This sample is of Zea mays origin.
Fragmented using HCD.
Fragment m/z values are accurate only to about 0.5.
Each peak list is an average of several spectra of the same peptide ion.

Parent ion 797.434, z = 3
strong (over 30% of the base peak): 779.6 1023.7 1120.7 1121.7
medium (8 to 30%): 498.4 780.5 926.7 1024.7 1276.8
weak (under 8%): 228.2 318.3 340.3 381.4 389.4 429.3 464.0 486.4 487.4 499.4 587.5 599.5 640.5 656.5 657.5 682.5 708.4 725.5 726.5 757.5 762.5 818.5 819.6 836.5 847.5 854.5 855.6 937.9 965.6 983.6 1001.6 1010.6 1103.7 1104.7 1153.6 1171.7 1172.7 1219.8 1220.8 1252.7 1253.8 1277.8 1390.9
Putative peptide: ELGDTPLQFLGVPPFPASHLVR
Estimated probability: 99%
Modified residues: none
Formula: C112H172N28O30
Explained intensity: 83%
Annotation:
m/z 498.4: b5-H2O
m/z 499.4: b5-H2O+i
m/z 682.5: y6
m/z 708.4: b7-H2O
m/z 726.5: b7
m/z 762.5: y7-NH3
m/z 779.6: y7
m/z 780.5: y7+i
m/z 836.5: b8-H2O
m/z 854.5: b8
m/z 855.6: b8+i
m/z 926.7: y8
m/z 983.6: b9-H2O
m/z 1001.6: b9
m/z 1023.7: y9
m/z 1024.7: y9+i
m/z 1103.7: y10-NH3
m/z 1104.7: y10-NH3+i
m/z 1120.7: y10
m/z 1121.7: y10+i
m/z 1153.6: b11-H2O
m/z 1171.7: b11
m/z 1172.7: b11+i
m/z 1219.8: y11
m/z 1220.8: y11+i
m/z 1276.8: y12
m/z 1277.8: y12+i